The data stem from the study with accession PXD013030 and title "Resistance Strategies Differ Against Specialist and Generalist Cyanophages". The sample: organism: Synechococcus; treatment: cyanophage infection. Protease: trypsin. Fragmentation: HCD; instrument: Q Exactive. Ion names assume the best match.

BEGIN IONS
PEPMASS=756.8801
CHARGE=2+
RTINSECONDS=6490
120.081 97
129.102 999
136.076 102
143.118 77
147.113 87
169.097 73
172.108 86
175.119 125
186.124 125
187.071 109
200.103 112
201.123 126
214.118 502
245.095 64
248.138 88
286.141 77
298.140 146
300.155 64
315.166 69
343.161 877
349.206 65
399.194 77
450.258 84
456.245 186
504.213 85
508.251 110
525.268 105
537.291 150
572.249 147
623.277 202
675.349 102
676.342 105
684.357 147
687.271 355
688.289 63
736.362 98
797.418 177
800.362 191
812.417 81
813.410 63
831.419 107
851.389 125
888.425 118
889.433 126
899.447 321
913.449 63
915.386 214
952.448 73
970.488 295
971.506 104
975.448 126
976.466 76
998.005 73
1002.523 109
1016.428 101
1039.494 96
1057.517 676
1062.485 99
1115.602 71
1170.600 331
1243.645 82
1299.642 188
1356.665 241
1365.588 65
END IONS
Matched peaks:
y1 147.113
y3 349.206
y4 450.258
y5 537.291
y6 684.357
y7 812.417
y8 899.447
y9 970.488
y10 1057.517
y11 1170.600
y12 1299.642
y13 1356.665
b2 214.118
b3 343.161
b4 456.245
b9 976.466
b5-H2O 525.268
a1 129.102
a2 186.124
a3 315.166
int. GE 187.071
int. LS 201.123
int. GEL 300.155
F immonium 120.081
Rank 1: [Carbamidomethyl]-VGELSASQFSTTTK
Probability: 0.85
Could also be: something else (0.15)
Modified residues: carbamidomethylation on the N-terminus; Calculated monoisotopic mass: 1511.7468 Da; Share of listed intensity explained: 57%; Bond coverage: 12 of 13; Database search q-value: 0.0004; Order taken from the database: none